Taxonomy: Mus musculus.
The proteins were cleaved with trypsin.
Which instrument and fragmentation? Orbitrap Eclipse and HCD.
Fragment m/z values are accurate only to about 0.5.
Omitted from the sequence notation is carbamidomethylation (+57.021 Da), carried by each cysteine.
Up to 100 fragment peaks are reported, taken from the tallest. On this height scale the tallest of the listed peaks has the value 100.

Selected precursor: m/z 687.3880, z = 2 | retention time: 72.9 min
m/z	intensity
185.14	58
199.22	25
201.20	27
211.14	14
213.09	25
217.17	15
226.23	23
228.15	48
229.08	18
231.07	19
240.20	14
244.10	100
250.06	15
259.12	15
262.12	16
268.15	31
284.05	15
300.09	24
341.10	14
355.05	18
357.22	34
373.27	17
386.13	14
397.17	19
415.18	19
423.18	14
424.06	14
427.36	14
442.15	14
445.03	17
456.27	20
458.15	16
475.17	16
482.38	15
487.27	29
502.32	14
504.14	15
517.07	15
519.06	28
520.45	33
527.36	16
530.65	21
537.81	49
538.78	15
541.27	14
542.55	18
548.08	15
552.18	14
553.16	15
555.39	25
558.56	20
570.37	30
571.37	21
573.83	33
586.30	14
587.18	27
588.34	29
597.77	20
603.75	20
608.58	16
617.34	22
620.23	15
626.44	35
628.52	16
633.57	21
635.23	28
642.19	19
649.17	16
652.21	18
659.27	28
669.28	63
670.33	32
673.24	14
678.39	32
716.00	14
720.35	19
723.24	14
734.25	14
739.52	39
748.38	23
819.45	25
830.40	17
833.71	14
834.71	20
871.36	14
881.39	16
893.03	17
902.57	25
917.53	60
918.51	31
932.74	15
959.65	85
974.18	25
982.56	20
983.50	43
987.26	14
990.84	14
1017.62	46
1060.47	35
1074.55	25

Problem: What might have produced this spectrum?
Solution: PSTEGYIAVVLPK - confident, 99%

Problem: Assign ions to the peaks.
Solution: 244.10 is y2, 357.22 is y3, 456.27 is y4, 555.39 is y5, 626.44 is y6, 739.52 is y7, 902.57 is y8, 959.65 is y9, 185.14 is b2, 415.18 is b4, 635.23 is b6, 748.38 is b7, 819.45 is b8, 1017.62 is b10, 268.15 is b3-18, 397.17 is b4-18, 678.39 is precursor-18^2

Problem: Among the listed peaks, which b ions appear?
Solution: b2, b4, b6, b7, b8 and b10.